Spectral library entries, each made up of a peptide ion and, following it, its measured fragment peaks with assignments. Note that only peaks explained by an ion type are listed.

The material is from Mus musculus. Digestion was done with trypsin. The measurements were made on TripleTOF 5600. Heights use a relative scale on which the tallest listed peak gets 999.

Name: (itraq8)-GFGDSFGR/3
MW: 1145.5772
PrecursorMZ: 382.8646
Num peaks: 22
158.092 250 y1-NH3+
175.118 252 y1+
203.068 35 internal-DS
207.112 210 internal-SF-CO
215.113 176 y2-NH3+
232.138 332 y2+
235.107 42 internal-SF
242.079 39 internal-GDS-H2O
260.089 50 internal-GDS
305.215 64 whole tag
362.188 56 y3-NH3+
362.232 999 b1+
379.210 210 y3+
448.230 42 y4-H2O+
466.243 477 y4+
481.304 117 a2+
509.299 82 b2+
566.333 30 b3+
581.271 114 y5+
620.276 57 y6-H2O+
638.292 236 y6+
681.348 37 b4+
Est. probability: 0.99